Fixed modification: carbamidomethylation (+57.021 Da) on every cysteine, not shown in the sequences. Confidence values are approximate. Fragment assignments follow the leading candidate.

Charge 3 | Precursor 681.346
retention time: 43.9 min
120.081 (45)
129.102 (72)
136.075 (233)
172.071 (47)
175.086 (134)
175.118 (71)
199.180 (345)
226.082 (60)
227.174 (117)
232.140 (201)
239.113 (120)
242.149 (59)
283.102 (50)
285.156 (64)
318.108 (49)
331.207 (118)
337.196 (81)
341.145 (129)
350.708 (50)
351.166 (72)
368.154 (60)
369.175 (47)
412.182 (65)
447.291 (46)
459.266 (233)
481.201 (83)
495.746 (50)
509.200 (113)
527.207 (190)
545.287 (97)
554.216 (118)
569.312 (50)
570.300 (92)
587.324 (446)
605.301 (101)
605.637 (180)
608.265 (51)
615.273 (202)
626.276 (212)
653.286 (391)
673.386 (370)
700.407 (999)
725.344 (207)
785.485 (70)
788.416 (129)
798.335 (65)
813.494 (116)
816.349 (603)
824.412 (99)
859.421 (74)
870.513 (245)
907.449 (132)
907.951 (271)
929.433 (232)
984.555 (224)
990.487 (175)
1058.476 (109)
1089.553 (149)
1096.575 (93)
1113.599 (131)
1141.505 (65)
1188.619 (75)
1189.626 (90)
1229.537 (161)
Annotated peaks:
y1 +R 175.118
y2 +G 232.140
y3 +V 331.207
y4 +Q 459.266
y5 +Q 587.324
y6 +I 700.407
y6(2+) 350.708
y7 +I 813.494
y8 +G 870.513
y9 +N 984.555
y10 +E 1113.599
b2 +TH 239.113
b3 +E 368.154
b5 +AD 554.216
b6 +V 653.286
b7 +Y 816.349
b8 +I 929.433
b9 +E 1058.476
b11 +NG 1229.537
b11(2+) 615.273
y5-NH3 570.300
y10-NH3 1096.575
b7-H2O 798.335
int(NG) 172.071
int(II-CO) 199.180
int(II) 227.174
int(IQ) 242.149
int(NGI) 285.156
imm(Y) 136.075
Proposed sequence: THEADVYIENGIIQQVGR
Confidence in the match: 99%
Could also be: -
PTMs: none; Formula: C88H140N26O30; Theoretical neutral mass: 2041.0229 Da; Share of listed intensity explained: 60%; Bond coverage: 15 of 17; Organism: Homo sapiens; Residues the ladder does not order: T1-H2, A4-D5

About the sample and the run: The sample under study is from Homo sapiens. The experiment used HCD for fragmentation.